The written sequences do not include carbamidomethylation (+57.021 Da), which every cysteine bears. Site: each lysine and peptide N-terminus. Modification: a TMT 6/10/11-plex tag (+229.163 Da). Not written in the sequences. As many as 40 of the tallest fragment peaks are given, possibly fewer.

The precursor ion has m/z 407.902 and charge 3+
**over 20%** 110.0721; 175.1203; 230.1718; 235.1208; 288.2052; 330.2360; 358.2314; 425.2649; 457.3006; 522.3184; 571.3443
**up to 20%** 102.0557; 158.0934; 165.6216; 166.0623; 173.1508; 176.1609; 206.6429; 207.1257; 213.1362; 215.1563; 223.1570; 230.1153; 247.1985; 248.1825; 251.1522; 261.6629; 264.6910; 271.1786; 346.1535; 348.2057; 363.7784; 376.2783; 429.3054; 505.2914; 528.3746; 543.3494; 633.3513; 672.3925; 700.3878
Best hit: QVNEPHIR
Confidence: 0.99
Runners-up: none close
PTMs: only the fixed ones
Theoretical neutral mass: 1220.6829 Da
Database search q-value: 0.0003
Order taken from the database: none
Labelled peaks:
| m/z | ion |
|---|---|
| 175.1203 | y1 |
| 288.2052 | y2 |
| 425.2649 | y3 |
| 213.1362 | y3++ |
| 522.3184 | y4 |
| 261.6629 | y4++ |
| 358.2314 | b1 |
| 457.3006 | b2 |
| 571.3443 | b3 |
| 700.3878 | b4 |
| 158.0934 | y1-NH3 |
| 271.1786 | y2-NH3 |
| 505.2914 | y4-NH3 |
| 633.3513 | y5-H2O |
| 330.2360 | a1 |
| 429.3054 | a2 |
| 543.3494 | a3 |
| 672.3925 | a4 |
| 207.1257 | int(PH-CO) |
| 223.1570 | int(HI-CO) |
| 235.1208 | int(PH) |
| 251.1522 | int(HI) |
| 348.2057 | int(PHI) |
| 102.0557 | imm. E |
| 110.0721 | imm. H |
| 230.1718 | whole tag |

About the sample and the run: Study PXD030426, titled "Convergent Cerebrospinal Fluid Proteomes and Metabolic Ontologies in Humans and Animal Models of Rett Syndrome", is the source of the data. Species listed for the study: Homo sapiens and Rattus norvegicus. The protease used was trypsin. Measured on Orbitrap Fusion Lumos (HCD).